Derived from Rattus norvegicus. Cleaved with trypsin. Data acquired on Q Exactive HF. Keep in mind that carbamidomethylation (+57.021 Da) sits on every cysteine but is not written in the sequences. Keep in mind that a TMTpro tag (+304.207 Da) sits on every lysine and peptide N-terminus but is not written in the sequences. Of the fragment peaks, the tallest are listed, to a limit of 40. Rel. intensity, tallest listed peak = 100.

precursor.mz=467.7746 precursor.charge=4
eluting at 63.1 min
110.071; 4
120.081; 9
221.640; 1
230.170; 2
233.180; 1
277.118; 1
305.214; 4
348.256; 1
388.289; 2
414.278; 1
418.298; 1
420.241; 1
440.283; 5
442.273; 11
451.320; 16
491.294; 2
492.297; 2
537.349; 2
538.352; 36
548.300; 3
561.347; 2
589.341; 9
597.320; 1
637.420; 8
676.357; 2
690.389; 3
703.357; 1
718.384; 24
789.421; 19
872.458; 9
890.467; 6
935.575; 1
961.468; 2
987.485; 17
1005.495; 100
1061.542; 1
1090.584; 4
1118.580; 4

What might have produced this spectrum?
1. HFEATDILVSK 99%

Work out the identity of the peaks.
m/z 110.07: imm H
m/z 120.08: imm F
m/z 221.64: b(1)++
m/z 277.12: FE internal
m/z 305.21: cleaved tag
m/z 414.28: a(1)+
m/z 442.27: b(1)+
m/z 451.32: y(1)+
m/z 538.35: y(2)+
m/z 561.35: a(2)+
m/z 589.34: b(2)+
m/z 637.42: y(3)+
m/z 690.39: a(3)+
m/z 718.38: b(3)+
m/z 789.42: b(4)+
m/z 872.46: b(5)-H2O+
m/z 890.47: b(5)+
m/z 987.49: b(6)-H2O+
m/z 1005.50: b(6)+
m/z 1090.58: a(7)+
m/z 1118.58: b(7)+

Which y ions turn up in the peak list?
y1, y2 and y3.

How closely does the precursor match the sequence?
Calculated m/z 467.7748 implies an error of -0.4 ppm.

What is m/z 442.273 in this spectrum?
m/z 442.273 is labelled b(1)+, which refers to the first residue (H), charge 1+.

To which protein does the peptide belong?
Eukaryotic translation initiation factor 5B (Eif5b, B2GUV7), residues 1171 to 1181; it is shared, with other genes numbering 2.